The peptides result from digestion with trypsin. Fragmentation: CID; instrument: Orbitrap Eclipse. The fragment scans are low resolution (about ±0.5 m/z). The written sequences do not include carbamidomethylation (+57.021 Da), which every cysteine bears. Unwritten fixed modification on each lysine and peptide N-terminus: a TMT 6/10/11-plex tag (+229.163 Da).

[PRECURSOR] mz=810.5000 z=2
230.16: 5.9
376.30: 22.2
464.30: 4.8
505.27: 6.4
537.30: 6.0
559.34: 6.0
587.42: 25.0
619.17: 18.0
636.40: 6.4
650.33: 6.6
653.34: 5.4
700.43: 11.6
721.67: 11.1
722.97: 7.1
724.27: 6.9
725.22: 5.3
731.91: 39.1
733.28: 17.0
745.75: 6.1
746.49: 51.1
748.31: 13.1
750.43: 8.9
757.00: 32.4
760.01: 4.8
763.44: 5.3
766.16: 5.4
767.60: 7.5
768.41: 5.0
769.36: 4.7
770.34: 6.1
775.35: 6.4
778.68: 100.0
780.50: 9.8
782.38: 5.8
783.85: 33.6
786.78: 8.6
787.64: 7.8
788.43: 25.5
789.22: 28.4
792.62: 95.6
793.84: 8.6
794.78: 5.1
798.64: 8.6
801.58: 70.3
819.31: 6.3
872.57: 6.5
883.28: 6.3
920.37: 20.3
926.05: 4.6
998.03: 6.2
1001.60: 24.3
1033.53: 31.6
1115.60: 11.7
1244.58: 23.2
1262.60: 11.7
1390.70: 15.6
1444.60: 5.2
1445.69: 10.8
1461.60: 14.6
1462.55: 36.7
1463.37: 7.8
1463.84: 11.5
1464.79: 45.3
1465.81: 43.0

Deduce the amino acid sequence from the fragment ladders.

Precursor (2+) at m/z 810.5000: neutral mass 1618.985 Da.

y ladder as read from the C-terminus, with water plus a proton (19.018) as the base:
y1 376.30: +357.28 = K(+229.16)
y2 505.27: +128.97 = E
y3 619.17: +113.90 = N
y4 748.31: +129.14 = E
y5 819.31: +71.00 = A
y6 920.37: +101.06 = T
y7 1033.53: +113.16 = L/I
From the final y ion to the full peptide (MH+): 586.46 = K(+229.16) with the terminal +229.16

The b-ion series, read from the N-terminus, with a start of 1.007 (one proton):
b1 587.42: +586.41 = K(+229.16) with the terminal +229.16
b2 700.43: +113.01 = L/I
b4 872.57: +172.14 = tentatively A + T, or D + G, order unknown
b5 1001.60: +129.03 = E
b6 1115.60: +114.00 = N
b7 1244.58: +128.98 = E
From the final b ion to the whole peptide (MH+ minus water): 357.40 = K(+229.16)

The peptide that matches is KLTAENEK, with a calculated mass of 1618.986 Da. Caveat: nothing in these steps tells L from I.

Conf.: 99%
Labelled peaks: y7 (1033.53), b1 (587.42), b5 (1001.60), b7 (1244.58), y1 (376.30), y6 (920.37), y3 (619.17), y4 (748.31), b6 (1115.60), b2 (700.43), b4 (872.57), y2 (505.27), y5 (819.31), a1 (559.34)